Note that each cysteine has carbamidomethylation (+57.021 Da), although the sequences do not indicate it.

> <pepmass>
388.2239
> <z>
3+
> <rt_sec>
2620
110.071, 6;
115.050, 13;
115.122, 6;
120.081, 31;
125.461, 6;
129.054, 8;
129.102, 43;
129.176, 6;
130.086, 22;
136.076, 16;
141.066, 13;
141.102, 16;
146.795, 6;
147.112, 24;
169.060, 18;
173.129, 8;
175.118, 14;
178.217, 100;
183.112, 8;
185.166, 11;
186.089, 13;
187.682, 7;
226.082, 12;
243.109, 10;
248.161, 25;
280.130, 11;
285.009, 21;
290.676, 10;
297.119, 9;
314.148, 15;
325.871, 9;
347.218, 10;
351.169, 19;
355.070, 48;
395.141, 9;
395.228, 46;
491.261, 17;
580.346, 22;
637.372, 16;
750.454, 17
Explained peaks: imm(F) 120.081 | y1-H2O 129.102 | y1-NH3 130.086 | y1 147.112 | b2-NH3 169.060 | b2 186.089 | y2 248.161 | b3-NH3 297.119 | b3 314.148 | y3 395.228 | internal-K[GG]FT 491.261 | y4 637.372 | y5 750.454
Assignment: ANQVLK[GG]FTK - 0.99
PTMs: a diglycine remnant of ubiquitin on K6
Formula: C52H87N15O15
Mass error: -0.6 ppm
Explained intensity: 41%
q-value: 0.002
Organism: Homo sapiens
Residues whose order the peaks leave open: A1-N2

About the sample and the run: The sample comes from Homo sapiens. Sample conditions: strain: HEK293T; material: cells; genotype: mysterin RING finger and RZ finger mutant (H4014N/H4509A) overexpression; extract: K-ε-GG ubiquitin remnant peptide enrichment. Digestion protease: trypsin. Precursors were fragmented using HCD; instrument: Orbitrap Fusion Lumos.